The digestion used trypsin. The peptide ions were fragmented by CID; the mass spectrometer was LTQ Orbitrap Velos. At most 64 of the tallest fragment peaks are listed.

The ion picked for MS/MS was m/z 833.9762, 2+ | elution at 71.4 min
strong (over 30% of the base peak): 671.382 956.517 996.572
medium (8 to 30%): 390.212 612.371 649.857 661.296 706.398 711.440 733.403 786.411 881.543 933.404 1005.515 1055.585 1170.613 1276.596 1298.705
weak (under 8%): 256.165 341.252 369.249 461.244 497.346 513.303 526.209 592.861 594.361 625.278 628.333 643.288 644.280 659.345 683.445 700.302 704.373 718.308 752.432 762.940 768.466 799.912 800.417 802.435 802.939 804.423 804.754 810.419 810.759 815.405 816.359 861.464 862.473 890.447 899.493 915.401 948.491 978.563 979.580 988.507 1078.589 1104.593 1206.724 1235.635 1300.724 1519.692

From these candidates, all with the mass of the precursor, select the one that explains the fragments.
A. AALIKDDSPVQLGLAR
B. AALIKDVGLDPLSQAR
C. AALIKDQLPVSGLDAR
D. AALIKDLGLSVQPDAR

B = AALIKDVGLDPLSQAR. Ion matches (b and y): 10 for A, 19 for B, 10 for C and 10 for D.

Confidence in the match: near certain, 99%
Annotated peaks: b(3) 256.165 | a(4) 341.252 | b(4) 369.249 | y(4) 461.244 | b(5) 497.346 | b(6)-H2O 594.361 | b(6) 612.371 | y(12)^2+ 649.857 | y(6) 671.382 | a(7) 683.445 | y(13)^2+ 706.398 | b(7) 711.440 | y(14)^2+ 762.940 | b(8) 768.466 | y(7) 786.411 | b(9) 881.543 | y(8) 899.493 | y(9) 956.517 | b(10)-H2O 978.563 | b(10) 996.572 | y(10) 1055.585 | y(11) 1170.613 | y(12) 1298.705